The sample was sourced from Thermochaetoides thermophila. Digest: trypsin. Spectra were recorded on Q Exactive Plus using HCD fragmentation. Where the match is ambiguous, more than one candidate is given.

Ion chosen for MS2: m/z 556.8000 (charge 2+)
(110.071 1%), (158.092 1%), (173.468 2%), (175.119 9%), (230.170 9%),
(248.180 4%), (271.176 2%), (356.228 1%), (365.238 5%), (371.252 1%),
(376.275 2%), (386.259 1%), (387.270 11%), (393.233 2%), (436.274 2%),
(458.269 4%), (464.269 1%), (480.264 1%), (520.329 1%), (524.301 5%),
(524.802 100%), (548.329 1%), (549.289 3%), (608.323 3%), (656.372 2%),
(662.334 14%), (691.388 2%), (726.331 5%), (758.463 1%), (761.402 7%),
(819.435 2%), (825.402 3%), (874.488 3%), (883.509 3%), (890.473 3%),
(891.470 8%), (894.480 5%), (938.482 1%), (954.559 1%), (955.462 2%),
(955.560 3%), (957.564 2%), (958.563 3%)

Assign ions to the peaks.
158.092 (y_1-NH3), 175.119 (y_1), 230.170 (cleaved tag), 271.176 (y_2-NH3), 365.238 (a_1), 387.270 (y_3), 393.233 (b_1), 436.274 (a_2), 464.269 (b_2), 524.802 (precursor-CH4SO²⁺), 656.372 (y_6-CH4SO), 662.334 (b_4-CH4SO), 726.331 (b_4), 761.402 (b_5-CH4SO), 825.402 (b_5), 874.488 (b_6-CH4SO), 938.482 (b_6)

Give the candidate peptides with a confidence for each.
(tmt)-YAM(ox)DVIR (prob. 99%)

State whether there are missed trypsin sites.
Zero missed sites.

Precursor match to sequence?
Referenced to the computed m/z of 556.8022, the error is -4.0 ppm.